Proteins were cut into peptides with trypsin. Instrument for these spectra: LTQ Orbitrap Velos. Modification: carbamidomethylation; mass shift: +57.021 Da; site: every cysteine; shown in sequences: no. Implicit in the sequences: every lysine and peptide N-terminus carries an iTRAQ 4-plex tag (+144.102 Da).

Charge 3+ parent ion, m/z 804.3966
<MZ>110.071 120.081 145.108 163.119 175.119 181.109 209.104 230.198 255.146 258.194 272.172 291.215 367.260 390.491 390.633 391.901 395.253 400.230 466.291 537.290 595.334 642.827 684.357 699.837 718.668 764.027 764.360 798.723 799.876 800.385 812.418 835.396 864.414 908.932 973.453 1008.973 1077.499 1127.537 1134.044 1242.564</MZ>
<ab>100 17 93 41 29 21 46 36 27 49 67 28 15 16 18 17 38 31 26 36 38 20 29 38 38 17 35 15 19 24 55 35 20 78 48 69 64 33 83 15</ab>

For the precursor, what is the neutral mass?
Taking the proton mass 1.00728 off the m/z and then multiplying by 3 gives 2410.168 Da.

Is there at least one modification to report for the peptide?
Negative.

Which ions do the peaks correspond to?
175.119 -> y(1) +R; 272.172 -> y(2) +P; 400.230 -> y(3) +Q; 537.290 -> y(4) +H; 684.357 -> y(5) +F; 812.418 -> y(6) +Q; 1127.537 -> y(8) +WE; 1242.564 -> y(9) +D; 699.837 -> y(10)++ +R; 764.360 -> y(11)++ +E; 799.876 -> y(12)++ +A; 835.396 -> y(13)++ +A; 908.932 -> y(14)++ +F; 973.453 -> y(15)++ +E; 1008.973 -> y(16)++ +A; 1077.499 -> y(17)++ +H; 718.668 -> y(17)+++; 258.194 -> b(1) +L; 395.253 -> b(2) +H; 466.291 -> b(3) +A; 595.334 -> b(4) +E; 642.827 -> b(10)++; 800.385 -> b(12)++ +WE; 864.414 -> b(13)++ +Q; 255.146 -> y(2)-NH3; 230.198 -> a(1); 367.260 -> a(2); 798.723 -> precursor-NH3+++; 181.109 -> internal HA-CO; 209.104 -> internal HA; 110.071 -> imm. H; 120.081 -> imm. F; 145.108 -> cleaved tag

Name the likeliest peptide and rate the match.
LHAEFAAERDWEQFHQPR 0.99